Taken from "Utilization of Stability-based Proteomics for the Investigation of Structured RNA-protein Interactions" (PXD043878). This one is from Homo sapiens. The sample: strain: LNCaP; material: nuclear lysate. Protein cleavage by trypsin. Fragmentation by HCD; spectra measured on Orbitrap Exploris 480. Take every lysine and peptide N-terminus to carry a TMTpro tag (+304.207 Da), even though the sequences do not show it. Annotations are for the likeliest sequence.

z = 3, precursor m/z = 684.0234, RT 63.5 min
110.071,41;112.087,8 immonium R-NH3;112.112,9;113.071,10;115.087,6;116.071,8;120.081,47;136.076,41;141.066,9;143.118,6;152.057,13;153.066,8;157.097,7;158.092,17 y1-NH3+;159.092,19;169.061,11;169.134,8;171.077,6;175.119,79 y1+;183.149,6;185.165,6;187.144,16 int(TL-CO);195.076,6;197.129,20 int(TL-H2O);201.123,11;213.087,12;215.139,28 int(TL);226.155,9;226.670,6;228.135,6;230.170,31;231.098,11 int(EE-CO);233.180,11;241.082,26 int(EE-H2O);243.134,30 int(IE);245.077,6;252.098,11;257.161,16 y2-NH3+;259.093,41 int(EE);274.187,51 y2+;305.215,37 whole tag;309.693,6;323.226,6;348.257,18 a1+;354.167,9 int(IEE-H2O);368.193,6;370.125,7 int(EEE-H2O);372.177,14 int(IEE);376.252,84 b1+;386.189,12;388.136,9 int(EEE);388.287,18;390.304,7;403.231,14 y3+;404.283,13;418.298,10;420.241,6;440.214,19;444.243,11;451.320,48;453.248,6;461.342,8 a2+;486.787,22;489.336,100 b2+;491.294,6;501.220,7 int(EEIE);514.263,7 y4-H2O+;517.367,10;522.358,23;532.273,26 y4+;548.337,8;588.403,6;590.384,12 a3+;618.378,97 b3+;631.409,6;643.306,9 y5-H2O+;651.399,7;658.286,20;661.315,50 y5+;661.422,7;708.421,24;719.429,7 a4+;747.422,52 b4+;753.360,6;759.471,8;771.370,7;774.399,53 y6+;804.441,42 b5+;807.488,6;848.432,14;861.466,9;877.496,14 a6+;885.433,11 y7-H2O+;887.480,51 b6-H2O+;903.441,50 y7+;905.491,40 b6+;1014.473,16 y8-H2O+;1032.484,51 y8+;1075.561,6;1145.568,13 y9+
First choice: AIEEGTLEEIEEEVR (confident, 99%)
Modifications: only the fixed ones | Mass error: +2.2 ppm | Backbone bonds with an ion: 14 of 14 | From protein: SWI/SNF-related matrix-associated actin-dependent regulator of chromatin subfamily A member 4 (SMARCA4, P51532) | Protein positions: 1391-1405 | Organism: Homo sapiens | Measured neutral mass: 2049.048 Da